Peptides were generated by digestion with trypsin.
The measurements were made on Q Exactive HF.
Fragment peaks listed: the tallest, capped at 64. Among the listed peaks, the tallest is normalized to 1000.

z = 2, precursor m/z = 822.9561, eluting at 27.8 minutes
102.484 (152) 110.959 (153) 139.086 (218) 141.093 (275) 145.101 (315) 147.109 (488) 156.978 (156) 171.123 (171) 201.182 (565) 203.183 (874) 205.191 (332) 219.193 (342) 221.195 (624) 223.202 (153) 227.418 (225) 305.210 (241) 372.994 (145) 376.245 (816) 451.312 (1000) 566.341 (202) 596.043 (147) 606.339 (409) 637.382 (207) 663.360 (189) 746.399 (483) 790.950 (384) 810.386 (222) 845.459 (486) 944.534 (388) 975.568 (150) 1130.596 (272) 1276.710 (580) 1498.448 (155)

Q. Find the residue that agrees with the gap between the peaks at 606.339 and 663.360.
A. A difference of 57.021 is observed; it matches glycine (G), residue mass 57.021.

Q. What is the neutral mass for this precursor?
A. With 1.00728 as the proton mass, (m/z − 1.00728) × 2 = 1643.898 Da.

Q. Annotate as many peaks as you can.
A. 451.31 y1 +K(+304.21) | 566.34 y2 +D | 637.38 y3 +A | 376.25 b1 +(+304.21)-A | 606.34 b3 +TE | 663.36 b4 +G | 810.39 b5 +M(+15.99) | 975.57 y7-64 | 845.46 b6-64 | 944.53 b7-64 | 1130.60 b9-64 | 790.95 p-64^2 | 305.21 tag ion

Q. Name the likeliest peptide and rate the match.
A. (+304.21)-ATEGM(+15.99)VVADK(+304.21) (confidence 99%)